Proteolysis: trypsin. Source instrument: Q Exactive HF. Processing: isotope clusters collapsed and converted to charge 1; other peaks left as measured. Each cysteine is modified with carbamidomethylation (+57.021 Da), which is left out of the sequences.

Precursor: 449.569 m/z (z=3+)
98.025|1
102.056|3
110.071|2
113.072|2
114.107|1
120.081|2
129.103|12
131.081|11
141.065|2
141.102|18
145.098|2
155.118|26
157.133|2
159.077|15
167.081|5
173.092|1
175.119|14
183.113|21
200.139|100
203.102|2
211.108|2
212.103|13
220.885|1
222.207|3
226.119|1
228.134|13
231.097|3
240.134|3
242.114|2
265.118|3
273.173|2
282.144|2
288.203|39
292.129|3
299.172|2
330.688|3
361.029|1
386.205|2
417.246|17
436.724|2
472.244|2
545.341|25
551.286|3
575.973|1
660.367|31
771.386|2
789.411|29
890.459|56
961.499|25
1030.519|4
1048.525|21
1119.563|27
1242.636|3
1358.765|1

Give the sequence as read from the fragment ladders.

In neutral form, the 3+ precursor at m/z 449.569 has a mass of 1345.685 Da.

y-ion series, C-terminus onward, starting at 19.018 (water plus a proton):
y1 175.119: +156.101 = R
y2 288.203: +113.084 = L/I
y3 417.246: +129.043 = E
y4 545.341: +128.095 = K
y5 660.367: +115.026 = D
y6 789.411: +129.044 = E
y7 890.459: +101.048 = T
y8 961.499: +71.040 = A
y9 1048.525: +87.026 = S
y10 1119.563: +71.038 = A
MH+ exceeds the last y ion by 227.13, corresponding to possibly A + R, or L/I + N, or Q + V (order not shown)

Series: b; read from: N-terminus; start: a proton (1.007):
b2 228.134: +227.127 = possibly A + R, or L/I + N, or Q + V (order not shown)
b3 299.172: +71.038 = A
b4 386.205: +87.033 = S

Combined: [227.127]ASATEDKELR. These steps give only the mass of each gap. L stands for leucine or isoleucine, which have the same mass.

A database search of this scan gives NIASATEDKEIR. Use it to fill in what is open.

NI weighs 227.127, for the gap of 227.127.
Its calculated mass is 1345.684 Da, and the precursor gives 1345.685.

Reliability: 0.99
Assignments: imm. E (102.056), internal AS-28 (131.081), internal AS-18 (141.065), internal AT-28 (145.098), internal AS (159.077), internal AT (173.092), y1 (175.119), a2 (200.139), internal TE-28 (203.102), b2-17 (211.108), b2 (228.134), internal TE (231.097), y4(2+) (273.173), b3-17 (282.144), y2 (288.203), b3 (299.172), y5(2+) (330.688), b4 (386.205), y3 (417.246), y7-18(2+) (436.724), y8-18(2+) (472.244), y4 (545.341), y10-18(2+) (551.286), y5 (660.367), y6 (789.411), y7 (890.459), y8 (961.499), y9-18 (1030.519), y9 (1048.525), y10 (1119.563)